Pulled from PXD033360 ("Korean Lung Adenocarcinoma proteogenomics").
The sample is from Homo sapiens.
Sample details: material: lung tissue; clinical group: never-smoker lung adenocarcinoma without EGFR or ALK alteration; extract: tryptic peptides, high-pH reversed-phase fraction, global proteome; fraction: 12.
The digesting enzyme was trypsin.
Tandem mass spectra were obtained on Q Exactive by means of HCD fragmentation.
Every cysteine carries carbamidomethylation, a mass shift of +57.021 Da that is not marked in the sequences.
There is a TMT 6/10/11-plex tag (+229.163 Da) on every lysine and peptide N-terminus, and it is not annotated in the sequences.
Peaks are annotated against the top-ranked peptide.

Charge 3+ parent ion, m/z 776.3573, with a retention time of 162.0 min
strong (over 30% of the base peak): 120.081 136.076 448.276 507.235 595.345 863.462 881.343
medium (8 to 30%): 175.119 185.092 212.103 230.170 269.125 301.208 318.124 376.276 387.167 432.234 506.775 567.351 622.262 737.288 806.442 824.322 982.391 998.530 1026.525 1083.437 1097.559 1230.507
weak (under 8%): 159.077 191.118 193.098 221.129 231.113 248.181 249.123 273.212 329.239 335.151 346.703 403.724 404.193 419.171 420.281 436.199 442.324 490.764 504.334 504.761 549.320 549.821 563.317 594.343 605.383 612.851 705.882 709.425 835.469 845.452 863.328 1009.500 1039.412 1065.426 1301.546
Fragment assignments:
m/z 175.119: y1+
m/z 335.151: y2+
m/z 436.199: y3+
m/z 507.235: y4+
m/z 622.262: y5+
m/z 737.288: y6+
m/z 824.322: y7+
m/z 881.343: y8+
m/z 982.391: y9+
m/z 1083.437: y10+
m/z 1230.507: y11+
m/z 1301.546: y12+
m/z 301.208: b1+
m/z 448.276: b2+
m/z 595.345: b3+
m/z 806.442: b5+
m/z 863.462: b6+
m/z 1026.525: b7+
m/z 1097.559: b8+
m/z 318.124: y2-NH3+
m/z 419.171: y3-NH3+
m/z 863.328: y8-H2O+
m/z 1065.426: y10-H2O+
m/z 845.452: b6-H2O+
m/z 1009.500: b7-NH3+
m/z 273.212: a1+
m/z 420.281: a2+
m/z 567.351: a3+
m/z 835.469: a6+
m/z 998.530: a7+
m/z 159.077: int. TG
m/z 212.103: int. PN
m/z 221.129: int. FT-CO
m/z 231.113: int. FT-H2O
m/z 249.123: int. FT
m/z 269.125: int. PNG
m/z 120.081: imm F
m/z 136.076: imm Y
m/z 230.170: whole tag
Likeliest peptide: AFFPNGYAFTTGSDDATCR [99%]
Theoretical neutral mass: 2326.0527 Da
Precursor error: -1.1 ppm
Intensity explained: 81%
Bonds covered: 17 of 18
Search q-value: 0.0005
From protein: Guanine nucleotide-binding protein G(I)/G(S)/G(T) subunit beta-2 (GNB2, P62879)
Position in protein: 233-251
Termini: one end was not made by the enzyme